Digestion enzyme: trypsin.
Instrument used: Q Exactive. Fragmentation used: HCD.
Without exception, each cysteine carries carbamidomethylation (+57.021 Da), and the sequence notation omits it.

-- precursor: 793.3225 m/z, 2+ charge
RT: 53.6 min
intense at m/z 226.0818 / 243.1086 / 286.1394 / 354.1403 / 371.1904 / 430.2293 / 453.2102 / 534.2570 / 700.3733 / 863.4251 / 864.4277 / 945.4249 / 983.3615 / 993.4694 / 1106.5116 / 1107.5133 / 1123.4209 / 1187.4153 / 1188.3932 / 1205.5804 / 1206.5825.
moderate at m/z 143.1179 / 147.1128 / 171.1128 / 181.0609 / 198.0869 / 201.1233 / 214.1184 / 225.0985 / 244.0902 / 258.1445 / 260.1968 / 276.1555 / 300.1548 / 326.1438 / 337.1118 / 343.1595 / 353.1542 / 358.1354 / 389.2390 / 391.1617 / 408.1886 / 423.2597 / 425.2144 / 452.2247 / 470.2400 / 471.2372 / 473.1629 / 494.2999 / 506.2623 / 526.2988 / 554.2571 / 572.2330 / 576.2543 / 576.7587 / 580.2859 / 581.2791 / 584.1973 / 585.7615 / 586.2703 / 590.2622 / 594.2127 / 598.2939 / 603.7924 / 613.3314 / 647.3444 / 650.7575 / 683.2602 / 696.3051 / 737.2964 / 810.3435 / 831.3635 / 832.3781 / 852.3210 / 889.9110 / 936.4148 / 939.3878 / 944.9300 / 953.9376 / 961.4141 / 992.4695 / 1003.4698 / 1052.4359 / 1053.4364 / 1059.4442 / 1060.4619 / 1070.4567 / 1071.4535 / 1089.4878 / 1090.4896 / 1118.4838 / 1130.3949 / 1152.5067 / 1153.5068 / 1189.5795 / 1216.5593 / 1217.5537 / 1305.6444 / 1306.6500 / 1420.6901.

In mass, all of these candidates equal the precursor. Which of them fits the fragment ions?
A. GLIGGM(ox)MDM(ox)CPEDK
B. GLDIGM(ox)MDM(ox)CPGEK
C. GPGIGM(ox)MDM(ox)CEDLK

B
Matched b and y ions: 3 for A, 13 for B and 2 for C.

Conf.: 98%
Annotation:
m/z 143.1179: a2
m/z 147.1128: y1
m/z 171.1128: b2
m/z 258.1445: a3
m/z 276.1555: y2
m/z 286.1394: b3
m/z 430.2293: y4
m/z 590.2622: y5
m/z 594.2127: y10 2+
m/z 650.7575: y11 2+
m/z 737.2964: y6
m/z 852.3210: y7
m/z 983.3615: y8
m/z 1123.4209: y10-CH4SO
m/z 1130.3949: y9
m/z 1187.4153: y10
Apparently also in the isolation window: QNQVQDNENVVNEYSSHLEK, charge 3, m/z 792.04; its peaks: b2 243.1086, y3 389.2390, y4 526.2988, b5 598.2939, y5 613.3314, y7 863.4251, y8 992.4695, y9 1106.5116, y10 1205.5804